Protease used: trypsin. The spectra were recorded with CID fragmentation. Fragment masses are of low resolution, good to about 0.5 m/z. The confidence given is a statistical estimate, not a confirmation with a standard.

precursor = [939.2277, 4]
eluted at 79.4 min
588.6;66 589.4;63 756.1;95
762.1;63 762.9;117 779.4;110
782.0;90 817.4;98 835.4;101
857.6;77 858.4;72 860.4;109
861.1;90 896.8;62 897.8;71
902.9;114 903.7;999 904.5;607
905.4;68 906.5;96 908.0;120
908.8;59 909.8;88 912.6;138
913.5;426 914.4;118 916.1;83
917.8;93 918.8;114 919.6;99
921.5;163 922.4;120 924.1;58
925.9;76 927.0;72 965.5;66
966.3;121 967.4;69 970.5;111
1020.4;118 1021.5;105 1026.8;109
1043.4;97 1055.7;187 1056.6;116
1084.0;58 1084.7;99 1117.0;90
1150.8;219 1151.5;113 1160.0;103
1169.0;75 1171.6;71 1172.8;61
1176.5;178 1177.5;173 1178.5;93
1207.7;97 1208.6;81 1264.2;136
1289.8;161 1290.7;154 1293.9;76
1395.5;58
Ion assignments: 756.1 [y6+], 966.3 [y8+ +PI], 1176.5 [y10+ +PL], 1207.7 [b11+], 1020.4 [b19++], 1289.8 [b24++], 967.4 [y8+ 13C], 1208.6 [b11+ 13C]
Best candidate: VLALYNQHNPGASASPC[Carbamidomethyl]C[Carbamidomethyl]VPQALEPLPIVYYVGR
ID confidence: 0.90
Calculated mass: 3752.8807 Da
Residues the ladder does not order: V1-G11, A12-V19, P20-E24, P25-L26, P27-I28, V29-R34